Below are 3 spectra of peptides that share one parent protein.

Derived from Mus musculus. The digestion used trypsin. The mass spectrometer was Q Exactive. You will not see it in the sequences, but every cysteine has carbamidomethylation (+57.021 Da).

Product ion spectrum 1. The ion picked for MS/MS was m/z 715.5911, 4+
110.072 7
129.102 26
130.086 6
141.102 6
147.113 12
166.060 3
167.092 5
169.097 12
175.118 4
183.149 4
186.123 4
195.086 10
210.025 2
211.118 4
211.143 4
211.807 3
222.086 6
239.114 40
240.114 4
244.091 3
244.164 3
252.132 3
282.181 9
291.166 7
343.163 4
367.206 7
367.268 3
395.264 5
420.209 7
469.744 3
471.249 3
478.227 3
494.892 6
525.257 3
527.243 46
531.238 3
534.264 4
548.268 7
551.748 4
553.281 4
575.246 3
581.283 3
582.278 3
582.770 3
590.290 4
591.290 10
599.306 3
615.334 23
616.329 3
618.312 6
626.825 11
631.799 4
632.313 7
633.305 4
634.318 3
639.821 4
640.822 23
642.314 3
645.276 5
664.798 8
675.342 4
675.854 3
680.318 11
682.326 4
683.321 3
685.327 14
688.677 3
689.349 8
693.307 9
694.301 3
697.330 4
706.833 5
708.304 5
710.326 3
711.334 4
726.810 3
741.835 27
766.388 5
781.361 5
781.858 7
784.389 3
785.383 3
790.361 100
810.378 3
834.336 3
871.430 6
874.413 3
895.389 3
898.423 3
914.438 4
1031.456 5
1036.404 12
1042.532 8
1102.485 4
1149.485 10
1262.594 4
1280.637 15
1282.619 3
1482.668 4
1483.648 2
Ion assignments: y1+ +K 147.11, y3+ +GS 291.17, y4+ +E 420.21, y5+ +Q 548.27, y6+ +H 685.33, y6++ 343.16, y7+ +V 784.39, y8+ +S 871.43, y9+ +C 1031.46, y10+ +A 1102.49, y10++ 551.75, y12++ +PE 664.80, y13++ +G 693.31, y14+ +P 1482.67, y14++ 741.84, y14+++ 494.89, y15++ +P 790.36, y15+++ 527.24, y23+++ 874.41, b2+ +TH 239.11, b3+ +K 367.21, b4+ +W 553.28, b5+ +E 682.33, b6+ +Q 810.38, b7++ +K 469.74, b8++ +E 534.26, b9++ +N 591.29, b10+ +V 1280.64, b10++ 640.82, b11++ +P 689.35, b13++ +PG 766.39, y1-H2O+ 129.10, y1-NH3+ 130.09, y5-NH3+ 531.24, y15-H2O++ 781.36, y15-NH3++ 781.86, b8-H2O++ 525.26, b9-H2O++ 582.28, b9-NH3++ 582.77, b10-NH3++ 632.31, a2+ 211.12, p-NH3++++ 711.33, internal EN 244.09, internal PPG 252.13, internal PPGPE 478.23, internal HKWE 581.28, Imm-H 110.07
Putative peptide: THKWEQKENVPPGPEACSVHQEGSK (near certain)

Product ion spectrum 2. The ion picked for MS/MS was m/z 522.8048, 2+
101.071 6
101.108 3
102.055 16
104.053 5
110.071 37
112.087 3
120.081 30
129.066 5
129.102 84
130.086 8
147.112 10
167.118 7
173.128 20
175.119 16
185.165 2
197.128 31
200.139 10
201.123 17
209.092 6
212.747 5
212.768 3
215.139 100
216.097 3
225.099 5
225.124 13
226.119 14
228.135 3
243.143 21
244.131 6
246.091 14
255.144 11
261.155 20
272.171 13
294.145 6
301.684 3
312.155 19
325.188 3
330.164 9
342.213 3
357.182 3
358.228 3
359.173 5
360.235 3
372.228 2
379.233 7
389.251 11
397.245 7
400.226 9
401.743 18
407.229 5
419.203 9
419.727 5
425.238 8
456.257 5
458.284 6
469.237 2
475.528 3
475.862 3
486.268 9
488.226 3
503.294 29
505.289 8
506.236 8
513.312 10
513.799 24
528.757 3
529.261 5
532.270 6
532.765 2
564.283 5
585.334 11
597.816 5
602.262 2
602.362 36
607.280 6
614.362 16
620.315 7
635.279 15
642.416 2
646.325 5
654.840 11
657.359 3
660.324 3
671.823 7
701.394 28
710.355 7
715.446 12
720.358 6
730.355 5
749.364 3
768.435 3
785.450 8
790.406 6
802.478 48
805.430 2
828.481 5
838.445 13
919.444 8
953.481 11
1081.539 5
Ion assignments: y1+ +K 147.11, y2+ +N 261.16, y3+ +K 389.25, y4+ +N 503.29, y5+ +V 602.36, y5++ 301.68, y6+ +L 715.45, y6++ 358.23, y7+ +S 802.48, y7++ 401.74, y8++ +L 458.28, b3+ +ELS 330.16, y1-H2O+ 129.10, y1-NH3+ 130.09, y2-H2O+ 243.14, y2-NH3+ 244.13, y3-NH3+ 372.23, y4-NH3+ 486.27, y5-NH3+ 585.33, y7-NH3+ 785.45, b2-H2O+ 225.12, b3-H2O+ 312.16, b4-H2O+ 425.24, a1+ 102.06, a2+ 215.14, p-H2O++ 513.80, internal VNK 342.21, internal VNKN 456.26, Imm-K 101.11
Putative peptide: ELSLVNKNK (near certain)

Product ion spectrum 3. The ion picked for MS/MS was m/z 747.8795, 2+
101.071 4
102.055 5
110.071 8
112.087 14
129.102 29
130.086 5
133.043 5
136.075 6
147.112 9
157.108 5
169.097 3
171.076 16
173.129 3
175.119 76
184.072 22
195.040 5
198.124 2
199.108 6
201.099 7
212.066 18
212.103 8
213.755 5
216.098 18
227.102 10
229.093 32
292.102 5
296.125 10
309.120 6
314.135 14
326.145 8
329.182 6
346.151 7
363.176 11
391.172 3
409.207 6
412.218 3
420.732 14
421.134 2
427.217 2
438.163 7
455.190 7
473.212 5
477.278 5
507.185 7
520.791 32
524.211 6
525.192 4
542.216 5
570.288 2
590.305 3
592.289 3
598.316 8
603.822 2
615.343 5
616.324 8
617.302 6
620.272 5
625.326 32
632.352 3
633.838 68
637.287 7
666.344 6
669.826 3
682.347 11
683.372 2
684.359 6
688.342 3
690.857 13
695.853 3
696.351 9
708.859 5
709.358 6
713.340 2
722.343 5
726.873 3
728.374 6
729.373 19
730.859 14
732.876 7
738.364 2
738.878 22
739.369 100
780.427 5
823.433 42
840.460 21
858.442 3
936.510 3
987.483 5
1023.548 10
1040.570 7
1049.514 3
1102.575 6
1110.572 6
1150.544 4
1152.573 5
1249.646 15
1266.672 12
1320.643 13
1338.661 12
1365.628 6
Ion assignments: y1+ +R 175.12, y4+ +HFR 615.34, y6+ +PQ 840.46, y6++ 420.73, y7++ +L 477.28, y8+ +S 1040.57, y8++ 520.79, y10+ +PE 1266.67, y10++ 633.84, y11++ +N 690.86, b2+ +NN 229.09, b3+ +P 326.15, b4+ +E 455.19, b5+ +S 542.22, b11+ 1320.64, y1-H2O+ 157.11, y4-NH3+ 598.32, y6-NH3+ 823.43, y6-NH3++ 412.22, y7-NH3+ 936.51, y8-NH3+ 1023.55, y9-NH3+ 1152.57, y10-NH3+ 1249.65, y10-NH3++ 625.33, y11-NH3++ 682.35, b2-NH3+ 212.07, b3-NH3+ 309.12, b4-NH3+ 438.16, b5-H2O+ 524.21, b5-NH3+ 525.19, b6-H2O+ 637.29, a2+ 201.10, p-H2O++ 738.88, p-NH3++ 739.37, internal PE-CO 199.11, internal NP 212.10, internal PE 227.10, internal PES-H2O 296.13, internal PES 314.14, internal PQH 363.18, internal PESL 427.22, internal PQHFR 666.34, Imm-Q 101.07, Imm-E 102.06, Imm-H 110.07, Imm-R-NH3 112.09
Putative peptide: NNPESLPQHFRR (near certain)

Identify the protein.
LIM domain and actin-binding protein 1 (Lima1, Q9ERG0).

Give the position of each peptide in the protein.
ELSLVNKNK (22-30), NNPESLPQHFRR (55-66), THKWEQKENVPPGPEACSVHQEGSK (298-322).

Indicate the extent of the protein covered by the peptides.
Out of 753 residues, 46; that is 6%.